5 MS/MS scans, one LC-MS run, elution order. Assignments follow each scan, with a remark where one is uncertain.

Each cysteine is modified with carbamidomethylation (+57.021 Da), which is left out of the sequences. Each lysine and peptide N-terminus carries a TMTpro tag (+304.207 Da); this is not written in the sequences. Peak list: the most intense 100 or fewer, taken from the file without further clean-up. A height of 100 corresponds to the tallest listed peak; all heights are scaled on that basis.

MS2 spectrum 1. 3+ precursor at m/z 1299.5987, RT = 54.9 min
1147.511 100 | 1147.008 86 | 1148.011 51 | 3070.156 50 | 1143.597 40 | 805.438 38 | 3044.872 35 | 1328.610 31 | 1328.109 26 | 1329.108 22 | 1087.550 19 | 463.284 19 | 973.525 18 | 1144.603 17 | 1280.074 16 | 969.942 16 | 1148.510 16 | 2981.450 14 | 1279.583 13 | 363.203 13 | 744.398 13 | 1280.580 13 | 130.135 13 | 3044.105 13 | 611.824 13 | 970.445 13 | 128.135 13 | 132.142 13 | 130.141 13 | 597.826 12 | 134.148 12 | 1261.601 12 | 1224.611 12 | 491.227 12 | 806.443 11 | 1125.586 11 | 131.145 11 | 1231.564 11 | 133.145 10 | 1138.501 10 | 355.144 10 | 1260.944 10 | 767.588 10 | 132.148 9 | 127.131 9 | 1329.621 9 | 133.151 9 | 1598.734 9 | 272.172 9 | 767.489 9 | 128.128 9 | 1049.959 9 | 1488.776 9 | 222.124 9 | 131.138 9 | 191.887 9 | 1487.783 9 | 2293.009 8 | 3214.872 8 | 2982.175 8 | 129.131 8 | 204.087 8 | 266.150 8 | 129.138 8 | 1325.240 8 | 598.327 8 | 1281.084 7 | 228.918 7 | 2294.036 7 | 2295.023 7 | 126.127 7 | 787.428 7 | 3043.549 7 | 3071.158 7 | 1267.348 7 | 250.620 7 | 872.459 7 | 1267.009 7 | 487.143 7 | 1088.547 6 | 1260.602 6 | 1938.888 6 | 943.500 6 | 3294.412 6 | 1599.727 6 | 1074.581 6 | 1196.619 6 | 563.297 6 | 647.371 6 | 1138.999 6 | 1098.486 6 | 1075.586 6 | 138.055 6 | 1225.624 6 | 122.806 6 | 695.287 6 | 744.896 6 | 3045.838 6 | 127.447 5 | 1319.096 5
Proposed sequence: GTPSGTPATS(+79.97)PPPAPPCPQDDCVHGSAAQASATAPR with an M+1 precursor
Assignment confidence: high, 98%
Modifications: phosphorylation on S10
Chemical formula: C153[13C]7H253N46[15N]2O59PS2
Monoisotopic mass: 3894.7627 Da
Bonds covered: 17 of 35
Organism: Mus musculus
Ions assigned: 126.127 reporter ion, 127.131 reporter ion, 128.128 reporter ion, 128.135 reporter ion, 129.131 reporter ion, 129.138 reporter ion, 130.135 reporter ion, 130.141 reporter ion, 131.138 reporter ion, 131.145 reporter ion, 132.142 reporter ion, 132.148 reporter ion, 133.145 reporter ion, 133.151 reporter ion, 134.148 reporter ion, 266.150 internal PPA, 272.172 y2, 355.144 internal PPC, 363.203 internal PPPA, 463.284 b2, 647.371 b4, 695.287 internal PPCPQD, 787.428 b6-H2O, 805.438 b6, 806.443 b6 iso1, 872.459 y9, 943.500 y10, 969.942 y19²⁺, 970.445 y19²⁺ iso1, 973.525 b8, 1049.959 y20²⁺, 1074.581 b9, 1075.586 b9 iso1, 1087.550 y12, 1088.547 y12 iso1, 1098.486 y21²⁺, 1138.501 y22-NH3²⁺, 1138.999 y22-NH3²⁺ iso1, 1143.597 b10-H3PO4, 1144.603 b10-H3PO4 iso1, 1147.008 y22²⁺, 1147.511 y22²⁺ iso1, 1148.011 y22²⁺ iso2, 1148.510 y22²⁺ iso3, 1224.611 y13, 1225.624 y13 iso1, 1279.583 y25²⁺, 1280.074 y25²⁺ iso1, 1280.580 y25²⁺ iso2, 1281.084 y25²⁺ iso3, 1319.096 y26-H2O²⁺, 1328.109 y26²⁺, 1328.610 y26²⁺ iso1, 1329.108 y26²⁺ iso2, 1598.734 y16, 1599.727 y16 iso1, 1938.888 y19, 2293.009 y22

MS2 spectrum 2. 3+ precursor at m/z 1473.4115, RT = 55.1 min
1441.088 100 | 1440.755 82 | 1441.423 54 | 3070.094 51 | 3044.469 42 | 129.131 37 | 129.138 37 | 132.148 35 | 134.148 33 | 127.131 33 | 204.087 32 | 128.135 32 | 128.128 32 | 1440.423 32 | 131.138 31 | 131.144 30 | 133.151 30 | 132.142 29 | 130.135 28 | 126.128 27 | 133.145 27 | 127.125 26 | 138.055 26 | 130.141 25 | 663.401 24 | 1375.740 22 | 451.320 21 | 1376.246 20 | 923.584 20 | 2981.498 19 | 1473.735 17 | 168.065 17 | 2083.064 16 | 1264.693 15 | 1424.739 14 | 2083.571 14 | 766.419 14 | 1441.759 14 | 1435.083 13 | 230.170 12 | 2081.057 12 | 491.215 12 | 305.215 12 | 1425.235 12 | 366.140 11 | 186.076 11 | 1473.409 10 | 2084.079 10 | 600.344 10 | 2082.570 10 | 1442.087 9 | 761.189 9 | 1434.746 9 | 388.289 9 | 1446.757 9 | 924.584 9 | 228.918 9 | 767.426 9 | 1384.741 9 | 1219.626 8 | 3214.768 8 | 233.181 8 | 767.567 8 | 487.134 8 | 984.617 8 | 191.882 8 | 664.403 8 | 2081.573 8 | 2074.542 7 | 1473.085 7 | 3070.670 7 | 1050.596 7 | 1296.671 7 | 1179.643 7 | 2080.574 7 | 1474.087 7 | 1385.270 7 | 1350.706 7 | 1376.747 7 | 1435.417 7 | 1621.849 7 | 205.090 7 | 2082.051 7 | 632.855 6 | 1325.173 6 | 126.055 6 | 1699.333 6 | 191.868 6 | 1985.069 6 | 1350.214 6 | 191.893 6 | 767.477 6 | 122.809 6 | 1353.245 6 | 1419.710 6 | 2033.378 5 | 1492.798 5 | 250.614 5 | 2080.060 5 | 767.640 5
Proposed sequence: EGKPEDEVEPEDEEKS(+79.97)DEEEKPDK with an M+1 precursor
Assignment confidence: fairly high, 90%
Modifications: phosphorylation on S16
Chemical formula: C155[13C]35H304N33[15N]10O72P
Monoisotopic mass: 4416.2064 Da
Bonds covered: 6 of 23
Organism: Mus musculus
Ions assigned: 126.128 reporter ion, 127.125 reporter ion, 127.131 reporter ion, 128.128 reporter ion, 128.135 reporter ion, 129.131 reporter ion, 129.138 reporter ion, 130.135 reporter ion, 130.141 reporter ion, 131.138 reporter ion, 131.144 reporter ion, 132.142 reporter ion, 132.148 reporter ion, 133.145 reporter ion, 133.151 reporter ion, 134.148 reporter ion, 305.215 tag ion, 451.320 y1, 632.855 b6²⁺, 663.401 y3, 664.403 y3 iso1, 923.584 b3, 924.584 b3 iso1, 1219.626 y12-NH3²⁺, 1264.693 b6, 1375.740 b7-H2O, 1376.747 b7-H2O iso1, 1440.423 p-H3PO4³⁺, 1440.755 p-H3PO4³⁺ iso1, 1441.088 p-H3PO4³⁺ iso2, 1441.423 p-H3PO4³⁺ iso3, 1473.085 p³⁺, 1473.409 p³⁺ iso1, 1473.735 p³⁺ iso2, 1492.798 b8, 1621.849 b9

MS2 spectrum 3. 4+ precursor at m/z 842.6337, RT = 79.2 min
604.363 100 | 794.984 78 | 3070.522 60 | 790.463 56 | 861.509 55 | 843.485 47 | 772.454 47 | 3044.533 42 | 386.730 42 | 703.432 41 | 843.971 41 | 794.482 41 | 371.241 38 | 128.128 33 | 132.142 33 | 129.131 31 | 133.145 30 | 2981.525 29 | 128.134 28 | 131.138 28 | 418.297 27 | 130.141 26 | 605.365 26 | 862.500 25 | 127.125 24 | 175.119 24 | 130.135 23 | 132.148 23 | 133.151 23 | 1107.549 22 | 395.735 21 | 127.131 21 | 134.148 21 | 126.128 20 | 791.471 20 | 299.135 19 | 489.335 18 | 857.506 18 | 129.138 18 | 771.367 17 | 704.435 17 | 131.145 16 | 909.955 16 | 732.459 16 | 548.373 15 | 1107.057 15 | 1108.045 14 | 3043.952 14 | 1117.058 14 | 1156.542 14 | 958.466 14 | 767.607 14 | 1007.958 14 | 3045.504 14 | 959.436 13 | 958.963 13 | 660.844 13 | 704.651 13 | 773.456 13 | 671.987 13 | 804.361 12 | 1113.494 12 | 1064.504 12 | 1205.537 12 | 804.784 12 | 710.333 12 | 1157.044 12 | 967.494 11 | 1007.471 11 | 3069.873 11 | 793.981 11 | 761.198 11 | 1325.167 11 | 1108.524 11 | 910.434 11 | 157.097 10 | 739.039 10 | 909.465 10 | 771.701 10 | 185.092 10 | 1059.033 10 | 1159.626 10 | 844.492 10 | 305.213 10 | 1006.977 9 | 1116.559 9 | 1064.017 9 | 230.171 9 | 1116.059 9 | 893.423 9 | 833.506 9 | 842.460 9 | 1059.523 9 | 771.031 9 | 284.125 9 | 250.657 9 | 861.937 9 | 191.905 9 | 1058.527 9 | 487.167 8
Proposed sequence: LADVSAPSGGPPPPHS(+79.97)PYSGPPS(+79.97)RGS(+79.97)PVR
Assignment confidence: very low, 20%
Other contenders: LADVSAPSGGPPPPHS(+79.97)PYS(+79.97)GPPSRGS(+79.97)PVR, very low, 20%; LADVSAPSGGPPPPHS(+79.97)PY(+79.97)SGPPSRGS(+79.97)PVR, very low, 15%; LADVSAPSGGPPPPHSPY(+79.97)SGPPS(+79.97)RGS(+79.97)PVR, very low, 5%
Same sequence; the site is what is uncertain.
Ions assigned (best match): 126.128 reporter ion, 127.125 reporter ion, 127.131 reporter ion, 128.128 reporter ion, 128.134 reporter ion, 129.131 reporter ion, 129.138 reporter ion, 130.135 reporter ion, 130.141 reporter ion, 131.138 reporter ion, 131.145 reporter ion, 132.142 reporter ion, 132.148 reporter ion, 133.145 reporter ion, 133.151 reporter ion, 134.148 reporter ion, 175.119 y1, 299.135 internal PSGG, 305.213 tag ion, 371.241 y3, 418.297 b1, 489.335 b2, 604.363 b3, 605.365 b3 iso1, 703.432 b4, 704.435 b4 iso1, 772.454 b5-H2O, 773.456 b5-H2O iso1, 790.463 b5, 791.471 b5 iso1, 833.506 a6, 861.509 b6, 1159.626 b10

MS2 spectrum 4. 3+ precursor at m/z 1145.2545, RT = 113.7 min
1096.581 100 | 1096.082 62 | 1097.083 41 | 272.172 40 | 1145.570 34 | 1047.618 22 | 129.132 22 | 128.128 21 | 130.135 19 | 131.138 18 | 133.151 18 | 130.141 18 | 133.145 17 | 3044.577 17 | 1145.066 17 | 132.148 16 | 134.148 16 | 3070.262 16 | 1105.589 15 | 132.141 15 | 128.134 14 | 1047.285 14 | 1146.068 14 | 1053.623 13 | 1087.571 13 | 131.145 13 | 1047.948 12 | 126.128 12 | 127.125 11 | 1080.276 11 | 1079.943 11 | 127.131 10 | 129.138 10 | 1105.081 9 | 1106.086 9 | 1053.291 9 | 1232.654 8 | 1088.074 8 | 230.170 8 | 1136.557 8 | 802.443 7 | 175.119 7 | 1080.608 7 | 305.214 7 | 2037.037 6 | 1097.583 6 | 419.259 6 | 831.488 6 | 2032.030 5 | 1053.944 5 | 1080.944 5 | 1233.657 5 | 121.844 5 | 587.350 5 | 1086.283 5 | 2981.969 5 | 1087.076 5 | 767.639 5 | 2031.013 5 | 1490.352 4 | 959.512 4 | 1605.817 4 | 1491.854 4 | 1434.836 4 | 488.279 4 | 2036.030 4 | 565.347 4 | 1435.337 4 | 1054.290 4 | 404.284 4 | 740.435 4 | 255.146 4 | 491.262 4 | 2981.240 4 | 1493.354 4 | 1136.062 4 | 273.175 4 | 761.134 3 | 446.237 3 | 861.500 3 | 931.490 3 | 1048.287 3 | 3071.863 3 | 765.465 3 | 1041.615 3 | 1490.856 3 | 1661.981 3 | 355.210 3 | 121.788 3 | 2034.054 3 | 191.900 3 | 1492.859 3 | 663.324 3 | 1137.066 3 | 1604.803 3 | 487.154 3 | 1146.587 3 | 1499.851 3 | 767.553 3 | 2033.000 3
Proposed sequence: VQSLEGEKLS(+79.97)PKS(+79.97)DISPLT(+79.97)PR
Assignment confidence: fairly high, 85%
Modifications: phosphorylation on S10, phosphorylation on S13 and phosphorylation on T19
Chemical formula: C123[13C]21H247N30[15N]6O52P3
Monoisotopic mass: 3432.7530 Da
Error: -3.3 ppm
Bonds covered: 6 of 20
Organism: Mus musculus
Ions assigned: 126.128 reporter ion, 127.125 reporter ion, 127.131 reporter ion, 128.128 reporter ion, 128.134 reporter ion, 129.132 reporter ion, 129.138 reporter ion, 130.135 reporter ion, 130.141 reporter ion, 131.138 reporter ion, 131.145 reporter ion, 132.141 reporter ion, 132.148 reporter ion, 133.145 reporter ion, 133.151 reporter ion, 134.148 reporter ion, 175.119 y1, 255.146 y2-NH3, 272.172 y2, 273.175 y2 iso1, 305.214 tag ion, 355.210 y3-H3PO4, 404.284 b1, 565.347 y5-H3PO4, 663.324 y5, 740.435 b8²⁺, 765.465 y7-H3PO4, 831.488 b10-H3PO4²⁺, 861.500 b5, 1661.981 b10-H3PO4

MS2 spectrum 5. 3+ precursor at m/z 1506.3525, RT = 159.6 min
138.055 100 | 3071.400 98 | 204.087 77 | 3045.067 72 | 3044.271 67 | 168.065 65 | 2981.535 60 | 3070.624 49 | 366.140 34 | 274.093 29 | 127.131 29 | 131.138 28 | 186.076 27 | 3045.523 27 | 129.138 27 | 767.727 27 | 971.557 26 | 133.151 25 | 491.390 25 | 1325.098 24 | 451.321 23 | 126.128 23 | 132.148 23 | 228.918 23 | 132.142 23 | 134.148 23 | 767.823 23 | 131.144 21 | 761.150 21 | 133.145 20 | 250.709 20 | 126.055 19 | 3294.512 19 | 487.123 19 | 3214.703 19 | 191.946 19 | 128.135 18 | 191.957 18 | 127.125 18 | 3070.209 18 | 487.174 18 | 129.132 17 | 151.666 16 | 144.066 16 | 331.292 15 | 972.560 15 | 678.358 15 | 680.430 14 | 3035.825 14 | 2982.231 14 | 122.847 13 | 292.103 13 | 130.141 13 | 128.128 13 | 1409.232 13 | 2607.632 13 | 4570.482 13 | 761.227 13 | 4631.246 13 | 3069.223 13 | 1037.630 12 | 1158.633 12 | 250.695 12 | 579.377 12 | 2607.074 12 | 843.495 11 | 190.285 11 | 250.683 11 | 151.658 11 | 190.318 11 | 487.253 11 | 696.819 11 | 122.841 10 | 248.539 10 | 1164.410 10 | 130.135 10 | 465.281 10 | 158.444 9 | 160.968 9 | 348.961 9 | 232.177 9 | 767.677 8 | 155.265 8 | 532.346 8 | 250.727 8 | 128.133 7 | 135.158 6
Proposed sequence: NMQPTES(+79.97)ADSLVEYGEGDQSIFNEDGSFIGAYTGAK with an M+1 precursor
Assignment confidence: very low, 15%
Other contenders: NMQPT(+79.97)ESADSLVEYGEGDQSIFNEDGSFIGAYTGAK with an M+1 precursor, very low, 10%; NMQPT(+79.97)ESADSLVEYGEGDQSIFN(+0.98)EDGSFIGAYTGAK, very low, 10%; NMQPTESADS(+79.97)LVEYGEGDQSIFNEDGSFIGAYTGAK with an M+1 precursor, very low, 10%
Ions assigned (best match): 126.128 reporter ion, 127.125 reporter ion, 127.131 reporter ion, 128.128 reporter ion, 128.133 reporter ion, 128.135 reporter ion, 129.132 reporter ion, 129.138 reporter ion, 130.135 reporter ion, 130.141 reporter ion, 131.138 reporter ion, 131.144 reporter ion, 132.142 reporter ion, 132.148 reporter ion, 133.145 reporter ion, 133.151 reporter ion, 134.148 reporter ion, 135.158 reporter ion, 451.321 y1, 579.377 y3, 678.358 b3, 680.430 y4, 843.495 y5, 971.557 y7, 972.560 y7 iso1

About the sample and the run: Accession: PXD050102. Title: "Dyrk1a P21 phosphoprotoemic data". This sample is of Mus musculus origin. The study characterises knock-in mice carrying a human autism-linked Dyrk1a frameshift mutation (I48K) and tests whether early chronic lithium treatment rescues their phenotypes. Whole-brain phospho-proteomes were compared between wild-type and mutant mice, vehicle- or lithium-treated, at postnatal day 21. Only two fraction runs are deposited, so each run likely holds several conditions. Sample details: material: whole brain; time: postnatal day 21; extract: phosphopeptide immunoaffinity enrichment. The peptides come from proteins digested with trypsin. Instrument and fragmentation method: Orbitrap Fusion, HCD.